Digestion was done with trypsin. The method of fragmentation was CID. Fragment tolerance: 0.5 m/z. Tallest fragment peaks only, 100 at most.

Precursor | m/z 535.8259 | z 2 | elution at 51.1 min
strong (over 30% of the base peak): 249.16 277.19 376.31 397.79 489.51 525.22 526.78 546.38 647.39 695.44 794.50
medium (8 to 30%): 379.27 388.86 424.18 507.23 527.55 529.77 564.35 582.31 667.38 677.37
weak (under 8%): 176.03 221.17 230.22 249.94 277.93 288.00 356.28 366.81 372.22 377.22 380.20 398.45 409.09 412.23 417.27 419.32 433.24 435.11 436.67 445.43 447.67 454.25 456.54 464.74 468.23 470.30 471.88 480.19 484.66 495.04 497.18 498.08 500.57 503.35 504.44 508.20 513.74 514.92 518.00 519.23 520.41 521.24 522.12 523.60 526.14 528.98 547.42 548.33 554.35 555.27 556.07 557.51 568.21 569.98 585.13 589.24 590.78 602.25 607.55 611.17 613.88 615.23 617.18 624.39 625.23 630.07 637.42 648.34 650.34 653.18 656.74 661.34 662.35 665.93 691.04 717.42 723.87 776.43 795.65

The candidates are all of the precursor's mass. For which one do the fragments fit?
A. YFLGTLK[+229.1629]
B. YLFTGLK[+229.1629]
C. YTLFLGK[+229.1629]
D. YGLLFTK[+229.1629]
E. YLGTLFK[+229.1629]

YLFTGLK[+229.1629], choice B. Matched ions (b and y): 8 for A, 12 for B, 6 for C, 6 for D and 9 for E.

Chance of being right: 99%
Fragment ions: a2 at 249.16, b2 at 277.19, y1 at 376.31, y1 iso1 at 377.22, y5-H2O++ at 388.86, y5++ at 397.79, b3 at 424.18, y2 at 489.51, b4-H2O at 507.23, b4-H2O iso1 at 508.20, b4 at 525.22, b4 iso1 at 526.14, p-H2O++ at 526.78, y3 at 546.38, y3 iso1 at 547.42, a5 at 554.35, b5-H2O at 564.35, b5 at 582.31, y4 at 647.39, y4 iso1 at 648.34, a6 at 667.38, b6-H2O at 677.37, b6 at 695.44, y5-H2O at 776.43, y5 at 794.50, y5 iso1 at 795.65